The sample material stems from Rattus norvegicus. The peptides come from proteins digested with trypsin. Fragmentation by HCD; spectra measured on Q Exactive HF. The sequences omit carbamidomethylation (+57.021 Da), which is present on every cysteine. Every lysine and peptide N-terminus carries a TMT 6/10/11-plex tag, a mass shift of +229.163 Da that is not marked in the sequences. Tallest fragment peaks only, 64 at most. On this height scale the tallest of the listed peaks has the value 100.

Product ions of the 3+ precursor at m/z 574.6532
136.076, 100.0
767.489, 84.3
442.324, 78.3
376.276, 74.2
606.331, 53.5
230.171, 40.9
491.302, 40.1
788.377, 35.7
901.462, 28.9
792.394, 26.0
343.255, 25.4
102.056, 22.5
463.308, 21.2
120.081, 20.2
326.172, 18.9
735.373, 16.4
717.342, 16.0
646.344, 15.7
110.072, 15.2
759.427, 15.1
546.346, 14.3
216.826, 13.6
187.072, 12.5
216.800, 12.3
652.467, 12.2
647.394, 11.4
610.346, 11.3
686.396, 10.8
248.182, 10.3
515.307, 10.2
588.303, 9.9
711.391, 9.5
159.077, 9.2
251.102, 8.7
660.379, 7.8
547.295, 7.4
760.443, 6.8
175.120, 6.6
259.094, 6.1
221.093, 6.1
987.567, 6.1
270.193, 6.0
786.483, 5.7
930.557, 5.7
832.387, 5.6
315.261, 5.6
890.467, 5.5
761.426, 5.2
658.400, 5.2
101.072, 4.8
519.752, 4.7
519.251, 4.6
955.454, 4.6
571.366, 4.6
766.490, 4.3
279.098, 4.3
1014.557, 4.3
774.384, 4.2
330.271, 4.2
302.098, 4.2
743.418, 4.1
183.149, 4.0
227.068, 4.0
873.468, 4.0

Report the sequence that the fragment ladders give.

Neutral precursor mass: 1720.938 Da, from m/z 574.6532 at charge 3+.

Stepping through the y ions from the C-terminus, beginning from water plus a proton (19.018):
y1 376.276: +357.258 = K(+229.16)
y2 491.302: +115.026 = D
y3 606.331: +115.029 = D
y4 735.373: +129.042 = E
y5 792.394: +57.021 = G
y6 955.454: +163.060 = Y
Difference between MH+ and the last y ion: 766.49 = an unassigned stretch

b ions: N-terminus first, starting mass one proton (1.007):
b1 343.255: +342.248 = L/I with the terminal +229.16
b2 442.324: +99.069 = V
b4 652.467: +210.143 = a mass that would fit L/I + P
b5 767.489: +115.022 = D
b6 930.557: +163.068 = Y
b7 987.567: +57.010 = G

What the steps support is LV<gap 210.143>DYGEDDK; they leave the rest open. Any L could be I.

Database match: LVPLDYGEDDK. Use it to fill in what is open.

210.143: PL, 210.137 by calculation
Total: 1720.929 Da calculated, 1720.938 Da from the precursor.

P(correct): 99%
Matched peaks:
  102.056 E immonium
  136.076 Y immonium
  159.077 GE-CO internal
  187.072 GE internal
  221.093 YG internal
  230.171 cleaved tag
  251.102 DY-CO internal
  279.098 DY internal
  302.098 GED internal
  315.261 a1
  326.172 PLD internal
  343.255 b1
  376.276 y1
  442.324 b2
  491.302 y2
  606.331 y3
  652.467 b4
  735.373 y4
  767.489 b5
  774.384 y5-H2O
  792.394 y5
  930.557 b6
  955.454 y6
  987.567 b7
Likely co-fragmented peptide: GWDEALLTM(ox)SK [z=3] - y2 463.308, y3 610.346, y4 711.391, b4 717.342, b5 788.377, b6 901.462